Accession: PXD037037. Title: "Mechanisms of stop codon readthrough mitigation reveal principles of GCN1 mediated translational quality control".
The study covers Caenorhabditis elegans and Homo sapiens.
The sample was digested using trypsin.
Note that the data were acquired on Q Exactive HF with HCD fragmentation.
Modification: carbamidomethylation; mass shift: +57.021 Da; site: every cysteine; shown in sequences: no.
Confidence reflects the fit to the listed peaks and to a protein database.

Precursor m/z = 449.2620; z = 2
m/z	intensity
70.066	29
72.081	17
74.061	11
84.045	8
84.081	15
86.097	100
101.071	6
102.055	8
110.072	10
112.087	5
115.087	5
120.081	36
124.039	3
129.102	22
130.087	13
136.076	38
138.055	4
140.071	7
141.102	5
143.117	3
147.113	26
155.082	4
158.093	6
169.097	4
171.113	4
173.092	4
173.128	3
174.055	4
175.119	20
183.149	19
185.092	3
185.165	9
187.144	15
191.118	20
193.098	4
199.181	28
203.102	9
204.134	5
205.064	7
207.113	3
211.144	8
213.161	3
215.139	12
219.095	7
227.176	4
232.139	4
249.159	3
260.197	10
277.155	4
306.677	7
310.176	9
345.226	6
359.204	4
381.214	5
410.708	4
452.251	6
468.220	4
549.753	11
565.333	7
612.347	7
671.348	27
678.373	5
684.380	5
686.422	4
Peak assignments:
m/z 70.07: immonium P
m/z 72.08: immonium V
m/z 86.10: immonium L/I
m/z 112.09: immonium R-NH3
m/z 158.09: y1-NH3
m/z 175.12: y1
m/z 199.18: a2
m/z 227.18: b2
m/z 345.23: y3
m/z 671.35: y7
First choice: LIGGPDAVR - leaning